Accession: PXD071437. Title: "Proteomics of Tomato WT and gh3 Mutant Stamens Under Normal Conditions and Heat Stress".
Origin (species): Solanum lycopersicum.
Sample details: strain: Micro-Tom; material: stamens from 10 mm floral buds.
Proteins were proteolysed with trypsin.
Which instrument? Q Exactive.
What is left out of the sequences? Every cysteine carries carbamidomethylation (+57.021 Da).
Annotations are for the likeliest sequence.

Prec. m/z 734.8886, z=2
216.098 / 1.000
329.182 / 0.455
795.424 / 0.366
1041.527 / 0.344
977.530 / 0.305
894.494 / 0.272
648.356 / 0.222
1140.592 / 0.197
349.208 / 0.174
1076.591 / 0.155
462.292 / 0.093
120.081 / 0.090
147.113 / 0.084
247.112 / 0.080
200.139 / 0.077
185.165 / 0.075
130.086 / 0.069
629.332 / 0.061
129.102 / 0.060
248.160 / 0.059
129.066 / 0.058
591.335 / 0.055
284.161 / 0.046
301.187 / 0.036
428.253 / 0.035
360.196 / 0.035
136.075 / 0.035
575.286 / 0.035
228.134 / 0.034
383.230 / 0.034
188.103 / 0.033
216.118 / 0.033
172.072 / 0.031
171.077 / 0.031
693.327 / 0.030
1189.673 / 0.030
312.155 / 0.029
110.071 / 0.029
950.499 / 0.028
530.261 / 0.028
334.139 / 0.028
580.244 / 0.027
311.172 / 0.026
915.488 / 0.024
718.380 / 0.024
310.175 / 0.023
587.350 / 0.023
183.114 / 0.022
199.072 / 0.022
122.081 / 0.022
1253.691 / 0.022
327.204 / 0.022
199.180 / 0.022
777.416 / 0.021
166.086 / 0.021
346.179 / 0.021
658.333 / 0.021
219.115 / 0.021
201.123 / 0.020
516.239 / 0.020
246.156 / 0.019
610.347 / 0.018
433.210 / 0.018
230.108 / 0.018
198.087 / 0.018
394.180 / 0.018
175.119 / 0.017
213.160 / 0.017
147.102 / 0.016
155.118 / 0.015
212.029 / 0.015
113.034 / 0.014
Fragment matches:
y1 +K 147.113
y2 +T 248.160
y3 +T 349.208
y4 +I 462.292
y5 +E 591.335
y6 +G 648.356
y7 +F 795.424
y8 +V 894.494
y9 +M(ox) 1041.527
y10 +V 1140.592
y11 +L 1253.691
b2 +TN 216.098
b3 +L 329.182
b4 +V 428.253
b5 +M(ox) 575.286
y1-H2O 129.102
y1-NH3 130.086
y7-H2O 777.416
y9-CH4SO 977.530
y10-CH4SO 1076.591
b2-H2O 198.087
b2-NH3 199.072
b3-H2O 311.172
b3-NH3 312.155
a2 188.103
a3 301.187
LV-CO internal 185.165
NL-CO internal 200.139
LV internal 213.160
VM(ox)-CO internal 219.115
NL internal 228.134
VM(ox) internal 247.112
NLV internal 327.204
FGE internal 334.139
VM(ox)V internal 346.179
LVM(ox) internal 360.196
M(ox)VF internal 394.180
VFGE internal 433.210
immonium F 120.081
Rank 1: TNLVM(ox)VFGEITTK
Chance of being right: 0.99
Could also be: none found
Modifications: oxidation on M5
Formula: C65H109N15O21S
Monoisotopic mass: 1467.7643 Da
Precursor mass error: -1.1 ppm
Share of listed intensity explained: 84%
Bond coverage: 11 of 12
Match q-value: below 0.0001
Measured neutral mass: 1467.763 Da
Residues the ladder does not order: T1-N2